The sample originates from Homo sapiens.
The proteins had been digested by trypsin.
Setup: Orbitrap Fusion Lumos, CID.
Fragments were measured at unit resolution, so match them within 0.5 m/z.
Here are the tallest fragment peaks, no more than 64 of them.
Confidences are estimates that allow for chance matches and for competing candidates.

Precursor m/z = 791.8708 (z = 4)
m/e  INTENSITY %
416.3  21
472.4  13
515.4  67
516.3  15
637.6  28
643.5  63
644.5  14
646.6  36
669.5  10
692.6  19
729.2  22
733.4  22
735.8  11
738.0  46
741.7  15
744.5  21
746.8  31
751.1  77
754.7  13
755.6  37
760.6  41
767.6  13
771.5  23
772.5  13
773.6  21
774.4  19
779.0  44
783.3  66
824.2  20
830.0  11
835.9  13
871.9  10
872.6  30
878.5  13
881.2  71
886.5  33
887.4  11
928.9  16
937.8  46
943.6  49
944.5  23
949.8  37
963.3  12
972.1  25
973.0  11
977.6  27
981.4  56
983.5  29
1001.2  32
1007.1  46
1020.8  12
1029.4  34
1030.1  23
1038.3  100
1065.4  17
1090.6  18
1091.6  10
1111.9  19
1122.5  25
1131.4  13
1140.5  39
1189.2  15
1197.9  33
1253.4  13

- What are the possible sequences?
  - (tmt)-DAVQQDGFNSLNTAHATENHGTGNHTAQ (0.99)

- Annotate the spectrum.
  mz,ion
1038.3,y20++
881.2,y17++
515.4,b3+
643.5,b4+
981.4,y19++
943.6,b7+
1007.1,b27+++
937.8,y18++
738.0,y14++
760.6,y22+++
1140.5,y22++
949.8,b25+++ or b16++
886.5,b6+
1197.9,y23++
983.5,b26+++
944.5,b7+ M+1
771.5,b5+
773.6,y15++
416.3,b2+
824.2,y16++
1111.9,y21++
692.6,y20+++
1090.6,b8+
1065.4,b18++
741.7,y21+++
516.3,b3+ M+1
644.5,b4+ M+1
772.5,b5+ M+1
887.4,b6+ M+1
1091.6,b8+ M+1
669.5,y13++

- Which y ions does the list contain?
  y13, y14, y15, y16, y17, y18, y19, y20, y21, y22 and y23.

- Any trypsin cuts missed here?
  No.

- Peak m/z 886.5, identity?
  It is b6+ at m/z 886.5: the first 6 residues (DAVQQD), charge 1+.

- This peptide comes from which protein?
  Serine/threonine-protein phosphatase 2B catalytic subunit beta isoform (PPP3CB, P16298), residues 497 to 524.